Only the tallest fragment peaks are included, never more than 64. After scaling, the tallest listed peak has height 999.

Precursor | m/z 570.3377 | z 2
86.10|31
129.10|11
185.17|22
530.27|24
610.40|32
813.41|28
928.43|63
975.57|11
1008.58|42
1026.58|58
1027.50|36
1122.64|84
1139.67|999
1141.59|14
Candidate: FPREPRPKL
Match confidence: fairly high
Next best: none in contention
Chemical formula: C53H86N16O12
Precursor mass error: -0.2 ppm
Share of listed intensity explained: 78%
Bond coverage: 2 of 8
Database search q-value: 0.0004
From protein: mRNA decay activator protein ZFP36L2 (ZFP36L2, P47974)
Location: 246-254
Protein's organism: Homo sapiens
Peaks accounted for: y(5) 610.40, b(4) 530.27, b(8) 1008.58, y(8)-NH3 975.57, prec 1139.67, immonium L/I 86.10

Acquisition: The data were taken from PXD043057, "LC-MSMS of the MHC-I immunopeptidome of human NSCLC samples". The biological source of the sample is Homo sapiens. Proteogenomic study of the MHC class I immunopeptidome of primary non-small cell lung cancer tumors, using sample-specific RNA-seq databases to identify MHC I-associated peptides and classify them as mutated or unmutated tumor antigens. All runs are tumor samples from individual patients, some injected twice, with no treatment or control groups. Digestion: none; peptides measured without protease treatment. MS/MS acquired on orbitrap.